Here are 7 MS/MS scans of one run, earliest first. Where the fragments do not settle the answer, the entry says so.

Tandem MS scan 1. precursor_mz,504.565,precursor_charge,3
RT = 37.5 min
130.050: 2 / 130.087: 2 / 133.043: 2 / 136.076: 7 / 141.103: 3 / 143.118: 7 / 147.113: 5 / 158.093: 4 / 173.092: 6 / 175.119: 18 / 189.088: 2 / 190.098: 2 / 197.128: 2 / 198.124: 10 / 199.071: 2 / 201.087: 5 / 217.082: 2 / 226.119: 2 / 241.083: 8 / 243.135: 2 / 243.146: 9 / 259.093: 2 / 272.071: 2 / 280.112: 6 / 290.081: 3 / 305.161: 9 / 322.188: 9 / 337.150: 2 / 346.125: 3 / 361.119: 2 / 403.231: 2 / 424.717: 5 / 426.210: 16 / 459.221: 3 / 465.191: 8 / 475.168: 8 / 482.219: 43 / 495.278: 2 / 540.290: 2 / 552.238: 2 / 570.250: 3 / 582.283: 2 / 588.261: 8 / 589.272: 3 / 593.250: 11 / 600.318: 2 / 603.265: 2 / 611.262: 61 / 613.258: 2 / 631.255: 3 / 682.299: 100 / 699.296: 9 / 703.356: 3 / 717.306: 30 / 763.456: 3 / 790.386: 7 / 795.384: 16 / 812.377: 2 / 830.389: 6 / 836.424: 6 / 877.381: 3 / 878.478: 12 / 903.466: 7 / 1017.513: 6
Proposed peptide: [Carbamidomethyl]-GKSEEELAEC[Carbamidomethyl]FR (confidence 65%); GK[Carbamidomethyl]SEEELAEC[Carbamidomethyl]FR (confidence 5%)
Same sequence; the site is what is uncertain.
Assigned peaks (first sequence): y(1) at 175.12; y(2) at 322.19; y(3) at 482.22; y(4) at 611.26; y(5) at 682.30; y(6) at 795.38; b(2) at 243.15; b(4) at 459.22; b(5) at 588.26; b(6) at 717.31; b(7) at 830.39; y(1)-NH3 at 158.09; y(2)-NH3 at 305.16; y(3)-NH3 at 465.19; y(4)-H2O at 593.25; b(2)-NH3 at 226.12; b(5)-H2O at 570.25; b(6)-H2O at 699.30; b(7)-H2O at 812.38; int. AE-CO at 173.09; int. SE-CO at 189.09; int. SE-H2O at 199.07; int. AE at 201.09; int. SE at 217.08; int. EE-H2O at 241.08; int. EL at 243.14; int. EE at 259.09; int. EC[Carbamidomethyl]-H2O at 272.07; int. EC[Carbamidomethyl] at 290.08; int. SEE at 346.13; int. AEC[Carbamidomethyl] at 361.12; int. SEEE at 475.17; immonium C(cam) at 133.04

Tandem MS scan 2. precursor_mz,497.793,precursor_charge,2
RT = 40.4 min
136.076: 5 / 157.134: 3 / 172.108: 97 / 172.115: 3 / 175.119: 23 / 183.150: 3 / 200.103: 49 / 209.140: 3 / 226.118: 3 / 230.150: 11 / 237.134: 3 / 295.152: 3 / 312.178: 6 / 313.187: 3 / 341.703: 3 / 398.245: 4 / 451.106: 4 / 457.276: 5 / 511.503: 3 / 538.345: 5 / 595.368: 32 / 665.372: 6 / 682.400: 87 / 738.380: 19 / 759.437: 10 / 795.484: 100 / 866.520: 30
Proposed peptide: QALEHLRK (confidence 50%)
Assigned peaks: y(5) at 682.40; y(5)^2 at 341.70; y(6) at 795.48; y(6)^2 at 398.25; y(7) at 866.52; b(2) at 200.10; b(3) at 313.19; y(5)-NH3 at 665.37; a(2) at 172.11

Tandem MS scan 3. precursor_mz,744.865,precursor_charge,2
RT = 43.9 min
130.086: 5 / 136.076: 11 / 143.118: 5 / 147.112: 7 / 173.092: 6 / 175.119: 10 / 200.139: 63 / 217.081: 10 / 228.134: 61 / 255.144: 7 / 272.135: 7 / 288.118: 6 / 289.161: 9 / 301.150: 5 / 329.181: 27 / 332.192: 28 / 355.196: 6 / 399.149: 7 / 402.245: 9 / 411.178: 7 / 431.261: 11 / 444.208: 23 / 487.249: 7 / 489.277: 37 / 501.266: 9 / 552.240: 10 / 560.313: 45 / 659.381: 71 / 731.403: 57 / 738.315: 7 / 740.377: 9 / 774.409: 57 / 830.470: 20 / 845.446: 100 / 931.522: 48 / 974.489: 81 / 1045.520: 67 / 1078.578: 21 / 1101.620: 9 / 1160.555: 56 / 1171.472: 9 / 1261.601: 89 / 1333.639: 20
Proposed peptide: K[Formyl]ATDAEADVASLNR (confidence 85%); [Formyl]-KATDAEADVASLNR (confidence 5%)
Same sequence; the site is what is uncertain.
Formula: C60H101N19O25
Calculated monoisotopic mass: 1487.7216 Da
Bonds covered: 12 of 13
Assigned peaks (first sequence): y(1) at 175.12; y(2) at 289.16; y(3) at 402.25; y(4) at 489.28; y(5) at 560.31; y(6) at 659.38; y(7) at 774.41; y(8) at 845.45; y(9) at 974.49; y(10) at 1045.52; y(11) at 1160.56; y(12) at 1261.60; b(2) at 228.13; b(3) at 329.18; b(4) at 444.21; y(2)-NH3 at 272.14; a(2) at 200.14; int. AT at 173.09; int. TD at 217.08; int. ATD at 288.12

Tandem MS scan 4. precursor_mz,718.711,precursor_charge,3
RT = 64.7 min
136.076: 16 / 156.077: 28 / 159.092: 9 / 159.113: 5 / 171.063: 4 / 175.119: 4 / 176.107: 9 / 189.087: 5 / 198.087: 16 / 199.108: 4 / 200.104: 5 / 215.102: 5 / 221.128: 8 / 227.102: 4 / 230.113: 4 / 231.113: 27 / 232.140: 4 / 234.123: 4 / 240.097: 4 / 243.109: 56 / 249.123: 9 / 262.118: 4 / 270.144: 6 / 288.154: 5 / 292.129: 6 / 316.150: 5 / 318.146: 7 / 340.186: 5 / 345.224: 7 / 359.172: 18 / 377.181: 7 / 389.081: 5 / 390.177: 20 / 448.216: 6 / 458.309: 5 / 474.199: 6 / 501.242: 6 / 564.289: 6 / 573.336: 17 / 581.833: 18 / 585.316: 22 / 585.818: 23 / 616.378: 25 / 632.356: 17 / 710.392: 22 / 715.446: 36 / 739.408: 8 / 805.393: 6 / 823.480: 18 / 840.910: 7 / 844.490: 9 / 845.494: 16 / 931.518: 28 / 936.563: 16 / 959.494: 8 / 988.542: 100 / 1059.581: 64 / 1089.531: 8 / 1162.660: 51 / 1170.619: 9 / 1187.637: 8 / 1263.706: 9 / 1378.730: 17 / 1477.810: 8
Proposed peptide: [Carbamidomethyl]-ANFTSVVDTPEIIHAQQVK (confidence 70%)
Assigned peaks: y(5) at 573.34; y(6) at 710.39; y(7) at 823.48; y(8) at 936.56; y(10) at 1162.66; y(10)^2 at 581.83; y(11) at 1263.71; y(11)^2 at 632.36; y(12) at 1378.73; y(13) at 1477.81; y(13)^2 at 739.41; b(2) at 243.11; b(3) at 390.18; b(10) at 1089.53; b(4)-NH3 at 474.20; int. TSV-H2O at 270.14; int. TSV at 288.15; int. VDT at 316.15; int. PEI at 340.19

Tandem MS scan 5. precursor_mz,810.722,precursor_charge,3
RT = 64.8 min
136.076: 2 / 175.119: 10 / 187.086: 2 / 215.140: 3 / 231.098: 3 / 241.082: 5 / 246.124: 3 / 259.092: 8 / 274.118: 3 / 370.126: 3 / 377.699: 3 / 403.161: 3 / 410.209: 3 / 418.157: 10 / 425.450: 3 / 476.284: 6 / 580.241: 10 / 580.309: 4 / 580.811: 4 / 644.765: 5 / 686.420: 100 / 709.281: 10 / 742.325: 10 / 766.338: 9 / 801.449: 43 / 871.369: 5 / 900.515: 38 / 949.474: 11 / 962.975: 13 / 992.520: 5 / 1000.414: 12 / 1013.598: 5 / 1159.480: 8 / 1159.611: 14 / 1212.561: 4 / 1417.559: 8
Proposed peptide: TGSGDPKEEEEEELVDPLTTVR (confidence 90%)
Formula: C101H164N26O43
Calculated monoisotopic mass: 2429.1446 Da
Bonds covered: 9 of 21
Assigned peaks: y(1) at 175.12; y(4) at 476.28; y(6) at 686.42; y(7) at 801.45; y(8) at 900.52; y(9) at 1013.60; b(5) at 418.16; b(11) at 1159.48; b(11)^2 at 580.24; b(12)^2 at 644.77; b(13) at 1417.56; b(13)^2 at 709.28; y(16)-H2O^2 at 949.47; int. LT at 215.14; int. EE-CO at 231.10; int. EE-H2O at 241.08; int. EE at 259.09; int. PKEEEE at 742.33

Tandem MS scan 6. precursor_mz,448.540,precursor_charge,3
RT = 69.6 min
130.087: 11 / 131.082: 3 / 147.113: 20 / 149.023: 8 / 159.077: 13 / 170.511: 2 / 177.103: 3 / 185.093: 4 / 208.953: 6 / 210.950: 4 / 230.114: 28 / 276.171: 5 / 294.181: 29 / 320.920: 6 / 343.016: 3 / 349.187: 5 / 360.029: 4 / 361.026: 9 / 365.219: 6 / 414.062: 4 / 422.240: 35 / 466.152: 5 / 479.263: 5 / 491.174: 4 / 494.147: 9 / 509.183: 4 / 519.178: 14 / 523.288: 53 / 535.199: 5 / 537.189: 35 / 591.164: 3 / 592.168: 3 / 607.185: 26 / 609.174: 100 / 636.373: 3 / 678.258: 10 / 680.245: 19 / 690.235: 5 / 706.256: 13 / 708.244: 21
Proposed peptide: GADPEDVITGAFK plus an aluminium ion in place of three protons (+23.958 Da), site not determined (confidence 90%)
Assigned peaks: y(1) at 147.11; y(2) at 294.18; y(3) at 365.22; y(4) at 422.24; y(5) at 523.29; y(6) at 636.37; b(5) at 494.15; b(6) at 609.17; b(7) at 708.24; y(1)-NH3 at 130.09; y(2)-H2O at 276.17; b(6)-H2O at 591.16; b(7)-H2O at 690.24; a(5) at 466.15; a(7) at 680.25; int. TG-CO at 131.08; int. TG at 159.08; int. TGA at 230.11

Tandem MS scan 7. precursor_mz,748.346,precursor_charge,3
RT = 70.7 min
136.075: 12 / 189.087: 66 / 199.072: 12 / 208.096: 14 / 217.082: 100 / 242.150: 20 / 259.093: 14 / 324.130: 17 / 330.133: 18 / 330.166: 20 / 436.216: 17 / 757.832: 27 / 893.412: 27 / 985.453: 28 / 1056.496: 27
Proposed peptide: SELQASLEEAEASLEH[Carbamidomethyl]EEGK (confidence 25%); SELQASLEEAEASLEHE[Carbamidomethyl]EGK (confidence 5%); SELQASLEEAEASLEHEE[Carbamidomethyl]GK (confidence 5%); SELQASLEEAEASLE[Carbamidomethyl]HEEGK (confidence 5%)
Same sequence; the site is what is uncertain.
Assigned peaks (first sequence): y(8) at 985.45; y(9) at 1056.50; y(13)^2 at 757.83; y(16)^2 at 893.41; b(2) at 217.08; b(3) at 330.17; b(2)-H2O at 199.07; a(2) at 189.09; int. LQ at 242.15; int. EE at 259.09; int. EH[Carbamidomethyl] at 324.13

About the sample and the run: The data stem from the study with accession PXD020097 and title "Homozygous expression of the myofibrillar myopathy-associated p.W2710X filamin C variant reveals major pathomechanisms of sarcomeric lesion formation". Taxonomy: Mus musculus. Sample details: material: soleus muscle fiber sarcoplasm, laser-microdissected; extract: tryptic digest. Protein cleavage by trypsin. Data were collected on Q Exactive.